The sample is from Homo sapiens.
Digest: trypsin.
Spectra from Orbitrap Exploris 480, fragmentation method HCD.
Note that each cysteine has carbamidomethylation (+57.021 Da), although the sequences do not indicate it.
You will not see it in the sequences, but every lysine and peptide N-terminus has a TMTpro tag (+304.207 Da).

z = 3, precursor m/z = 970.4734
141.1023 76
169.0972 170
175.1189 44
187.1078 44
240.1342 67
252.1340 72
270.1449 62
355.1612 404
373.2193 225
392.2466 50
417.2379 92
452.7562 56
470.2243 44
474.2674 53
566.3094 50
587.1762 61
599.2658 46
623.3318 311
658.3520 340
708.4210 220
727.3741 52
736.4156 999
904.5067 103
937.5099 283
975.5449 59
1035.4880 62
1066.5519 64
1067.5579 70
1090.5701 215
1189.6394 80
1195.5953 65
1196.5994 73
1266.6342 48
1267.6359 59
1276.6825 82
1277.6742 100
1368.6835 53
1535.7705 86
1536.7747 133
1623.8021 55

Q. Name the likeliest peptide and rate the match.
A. SSSGLPAADVSPATAEEPLS(ph)PSTPTR
Chance of being right: 0.99

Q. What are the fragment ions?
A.
175.12,y1
373.22,y3
474.27,y4
658.35,y6
1035.49,y9
392.25,b1
566.31,b3
623.33,b4
736.42,b5
904.51,b7
975.54,b8
1090.57,b9
1189.64,b10
1276.68,b11
727.37,y7-H3PO4
937.51,y9-H3PO4
1066.55,y10-H3PO4
1195.60,y11-H3PO4
1266.63,y12-H3PO4
1535.77,y15-H3PO4
708.42,a5
141.10,int. PA-CO
169.10,int. PA
187.11,int. VS
240.13,int. PAA
252.13,int. PAT-H2O
270.14,int. PAT
355.16,int. PAAD
470.22,int. PATAE
599.27,int. PATAEE
1067.56,y10-H3PO4 M+1
1196.60,y11-H3PO4 M+1
1267.64,y12-H3PO4 M+1
1536.77,y15-H3PO4 M+1

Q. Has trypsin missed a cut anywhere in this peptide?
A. There are none.

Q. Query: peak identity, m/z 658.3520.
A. What appears at m/z 658.3520 is y6, namely the last 6 residues (PSTPTR), charge 1+.